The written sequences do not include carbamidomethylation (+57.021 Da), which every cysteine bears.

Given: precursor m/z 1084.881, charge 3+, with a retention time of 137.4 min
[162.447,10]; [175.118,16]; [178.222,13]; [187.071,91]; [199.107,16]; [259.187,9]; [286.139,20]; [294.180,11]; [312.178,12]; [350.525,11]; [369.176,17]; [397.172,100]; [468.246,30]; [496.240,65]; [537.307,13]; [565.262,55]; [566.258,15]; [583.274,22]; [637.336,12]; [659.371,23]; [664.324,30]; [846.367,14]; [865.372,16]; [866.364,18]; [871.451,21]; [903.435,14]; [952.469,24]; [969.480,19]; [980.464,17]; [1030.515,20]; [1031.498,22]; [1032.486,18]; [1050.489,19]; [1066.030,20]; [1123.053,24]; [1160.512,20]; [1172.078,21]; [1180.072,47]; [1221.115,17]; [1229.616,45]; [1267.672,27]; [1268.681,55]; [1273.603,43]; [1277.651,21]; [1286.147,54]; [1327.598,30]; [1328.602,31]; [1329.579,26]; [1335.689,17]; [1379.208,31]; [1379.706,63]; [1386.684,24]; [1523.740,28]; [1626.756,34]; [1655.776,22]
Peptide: (pyro)-EVGEVSVLVNNAGVVSGHHLLECPDELIER (prob. 0.70)
Observed mass: 3251.621 Da
Peak assignments: {"175.12": "y1", "187.07": "internal GE", "286.14": "internal VGE", "369.18": "a4", "397.17": "b4", "468.25": "a5", "496.24": "b5", "565.26": "b6-H2O", "583.27": "b6", "659.37": "y5", "664.32": "b7-H2O", "871.45": "y7", "952.47": "y16^2", "1030.52": "y18^2", "1031.50": "y8", "1066.03": "y19^2", "1123.05": "y20^2", "1160.51": "y9", "1180.07": "y21^2", "1221.12": "y22-NH3^2", "1229.62": "y22^2", "1273.60": "y10", "1277.65": "y23-NH3^2", "1286.15": "y23^2", "1335.69": "y24^2", "1379.21": "y25^2", "1379.71": "y25^2 M+1", "1386.68": "y11", "1523.74": "y12"}

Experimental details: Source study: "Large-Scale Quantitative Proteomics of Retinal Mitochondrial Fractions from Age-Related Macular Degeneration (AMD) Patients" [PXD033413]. The sample material stems from Homo sapiens. Experimental condition: material: retinal pigment epithelium, organelle-enriched fraction; clinical group: no AMD (Minnesota Grading System stage 1). Protein digestion was performed with trypsin. MS instrument: Orbitrap Fusion Lumos.